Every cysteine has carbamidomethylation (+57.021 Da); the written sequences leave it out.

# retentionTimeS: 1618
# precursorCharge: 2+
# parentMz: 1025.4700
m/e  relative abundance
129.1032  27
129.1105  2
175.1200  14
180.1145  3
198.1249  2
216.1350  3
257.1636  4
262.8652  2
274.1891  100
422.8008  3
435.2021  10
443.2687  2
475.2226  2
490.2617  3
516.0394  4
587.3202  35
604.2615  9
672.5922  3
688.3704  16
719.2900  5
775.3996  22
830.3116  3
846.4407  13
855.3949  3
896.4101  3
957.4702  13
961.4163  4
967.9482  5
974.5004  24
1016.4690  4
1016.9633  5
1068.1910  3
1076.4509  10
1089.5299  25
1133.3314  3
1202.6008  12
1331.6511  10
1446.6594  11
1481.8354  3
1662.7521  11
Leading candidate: DGSKSEDELDQASTPTDVR [99%]
Modified residues: none
Elemental formula: C81H132N24O38
Theoretical neutral mass: 2048.9134 Da
Precursor mass error: +5.9 ppm
Explained intensity: 84%
Neutral mass: 2048.925 Da
Order taken from the database: G2-K4, T16-D17
Annotated peaks:
y1	175.1200
int. SK-H2O	198.1249
int. SK	216.1350
y2-NH3	257.1636
y2	274.1891
b5	475.2226
y4	490.2617
y5	587.3202
b6	604.2615
y6	688.3704
b7	719.2900
y7	775.3996
b8-H2O	830.3116
y8	846.4407
y9-NH3	957.4702
b9	961.4163
y18^2	967.9482
y9	974.5004
parent-H2O^2	1016.4690
parent-NH3^2	1016.9633
b10	1076.4509
y10	1089.5299
y11	1202.6008
y12	1331.6511
y13	1446.6594
y15	1662.7521

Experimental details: The sample was prepared from Homo sapiens. Cleaved with trypsin. Frag. method: HCD.